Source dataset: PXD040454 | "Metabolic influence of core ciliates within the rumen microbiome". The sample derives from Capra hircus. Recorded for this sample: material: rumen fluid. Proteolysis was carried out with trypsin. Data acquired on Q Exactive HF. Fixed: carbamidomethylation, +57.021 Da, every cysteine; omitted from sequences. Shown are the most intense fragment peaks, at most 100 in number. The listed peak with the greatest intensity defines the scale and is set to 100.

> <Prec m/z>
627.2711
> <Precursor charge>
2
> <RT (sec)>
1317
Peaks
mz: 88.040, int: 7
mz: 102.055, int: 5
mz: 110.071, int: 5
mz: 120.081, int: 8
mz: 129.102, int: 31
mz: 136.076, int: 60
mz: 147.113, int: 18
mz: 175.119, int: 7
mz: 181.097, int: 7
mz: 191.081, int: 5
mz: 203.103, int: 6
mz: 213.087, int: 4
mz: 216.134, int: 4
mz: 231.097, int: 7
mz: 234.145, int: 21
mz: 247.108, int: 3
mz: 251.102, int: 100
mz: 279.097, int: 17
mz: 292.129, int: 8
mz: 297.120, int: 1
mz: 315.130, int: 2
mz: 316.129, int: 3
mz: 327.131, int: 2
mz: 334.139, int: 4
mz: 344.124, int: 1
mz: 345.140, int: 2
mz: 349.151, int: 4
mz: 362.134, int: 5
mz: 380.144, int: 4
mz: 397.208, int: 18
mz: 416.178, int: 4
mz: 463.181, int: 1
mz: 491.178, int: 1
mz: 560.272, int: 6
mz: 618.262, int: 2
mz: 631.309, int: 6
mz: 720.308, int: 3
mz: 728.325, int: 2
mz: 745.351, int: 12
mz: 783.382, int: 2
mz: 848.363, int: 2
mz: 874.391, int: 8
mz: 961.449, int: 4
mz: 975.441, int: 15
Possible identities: {"DYTENAYYSK": "very high"}
PTMs: none
Molecular formula: C56H76N12O21
Calculated mass: 1252.5248 Da
Precursor mass error: +2.3 ppm
Cleavages seen: 8 of 9
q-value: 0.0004
Precursor neutral mass: 1252.528 Da
Assignments:
mz,ion
251.102,a2+
136.076,imm(Y)
129.102,y1-H2O+
234.145,y2+
147.113,y1+
397.208,y3+
279.097,b2+
975.441,y8+
745.351,y6+
874.391,y7+
88.040,a1+
231.097,TE internal
560.272,y4+
203.103,TE-CO internal
631.309,y5+
362.134,b3-H2O+
102.055,imm(E)
216.134,y2-H2O+
349.151,NAY internal
380.144,b3+
213.087,TE-H2O internal
416.178,TENA internal
345.140,TEN internal
728.325,y6-NH3+
327.131,YY internal
315.130,ENA internal
618.262,parent-H2O++
297.120,ENA-H2O internal
491.178,b4-H2O+